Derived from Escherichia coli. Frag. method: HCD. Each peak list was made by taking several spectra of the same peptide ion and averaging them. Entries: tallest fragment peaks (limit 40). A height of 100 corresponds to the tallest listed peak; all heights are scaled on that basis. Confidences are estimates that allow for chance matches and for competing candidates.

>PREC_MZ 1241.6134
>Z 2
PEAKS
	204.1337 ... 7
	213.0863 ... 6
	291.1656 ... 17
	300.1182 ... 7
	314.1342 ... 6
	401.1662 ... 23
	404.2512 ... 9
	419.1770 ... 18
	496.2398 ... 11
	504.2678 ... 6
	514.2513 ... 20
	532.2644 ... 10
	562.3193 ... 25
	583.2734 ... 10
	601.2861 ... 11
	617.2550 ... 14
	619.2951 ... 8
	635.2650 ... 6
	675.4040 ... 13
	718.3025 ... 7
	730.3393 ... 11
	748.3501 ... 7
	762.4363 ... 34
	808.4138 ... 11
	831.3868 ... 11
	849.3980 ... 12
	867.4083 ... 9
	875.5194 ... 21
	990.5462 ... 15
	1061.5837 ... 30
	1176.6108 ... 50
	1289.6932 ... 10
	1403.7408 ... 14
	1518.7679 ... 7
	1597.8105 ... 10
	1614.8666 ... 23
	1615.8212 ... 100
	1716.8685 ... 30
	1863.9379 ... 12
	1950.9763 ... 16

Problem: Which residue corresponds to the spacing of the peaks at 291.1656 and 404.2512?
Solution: A gap of 113.0856 fits leucine or isoleucine (L/I), residue mass 113.0841.

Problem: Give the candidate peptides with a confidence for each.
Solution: STETLSFTPDNIN(deam)ADISLGTLSGK (prob. 0.99)

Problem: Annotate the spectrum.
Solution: 1615.8212: y16, 1176.6108: y12, 762.4363: y8, 1716.8685: y17, 1061.5837: y11, 562.3193: y6, 401.1662: b4-H2O, 875.5194: y9, 514.2513: b5-H2O, 419.1770: b4, 291.1656: y3, 1950.9763: y19, 990.5462: y10, 1403.7408: y14, 675.4040: y7, 849.3980: b8-H2O, 1863.9379: y18, 808.4138: y16^2, 601.2861: b6-H2O, 1289.6932: y13, 532.2644: b5, 1597.8105: y16-H2O, 404.2512: y4, 867.4083: b8, 619.2951: b6, 748.3501: b7-H2O, 300.1182: b3-H2O, 1518.7679: y15, 204.1337: y2, 314.1342: int(TPD), 213.0863: int(PD), 504.2678: a5

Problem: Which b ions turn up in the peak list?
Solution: b4, b5, b6 and b8.